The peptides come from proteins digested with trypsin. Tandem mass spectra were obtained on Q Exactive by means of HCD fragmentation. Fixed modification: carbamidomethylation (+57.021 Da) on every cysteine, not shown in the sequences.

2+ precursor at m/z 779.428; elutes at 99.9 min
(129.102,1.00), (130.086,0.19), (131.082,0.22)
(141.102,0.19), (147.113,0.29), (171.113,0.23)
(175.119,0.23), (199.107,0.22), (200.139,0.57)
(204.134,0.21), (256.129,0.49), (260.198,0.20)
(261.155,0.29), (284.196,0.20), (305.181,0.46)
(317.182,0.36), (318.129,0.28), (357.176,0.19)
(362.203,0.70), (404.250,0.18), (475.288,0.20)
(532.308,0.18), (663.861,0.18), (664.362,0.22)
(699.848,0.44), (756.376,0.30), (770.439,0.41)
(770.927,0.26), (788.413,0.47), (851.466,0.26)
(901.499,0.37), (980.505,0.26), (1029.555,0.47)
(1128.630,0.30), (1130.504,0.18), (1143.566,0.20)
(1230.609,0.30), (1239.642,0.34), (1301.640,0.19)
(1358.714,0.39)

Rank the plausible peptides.
AKTEVQIAEQEAIK (99%)

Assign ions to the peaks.
| m/z | ion |
|---|---|
| 129.102 | y1-H2O |
| 200.139 | b2 |
| 1029.555 | y9 |
| 788.413 | y7 |
| 770.439 | b7 |
| 1358.714 | y12 |
| 901.499 | y8 |
| 1128.630 | y10 |
| 147.113 | y1 |
| 260.198 | y2 |
| 130.086 | y1-NH3 |
| 357.176 | EVQ internal |

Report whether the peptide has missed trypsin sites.
Uncut after K2; total 1.

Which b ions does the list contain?
b2 and b7.

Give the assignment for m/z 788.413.
m/z 788.413 is identified as y7, representing the last 7 residues (AEQEAIK), charge 1+.

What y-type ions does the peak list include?
y1, y2, y7, y8, y9, y10 and y12.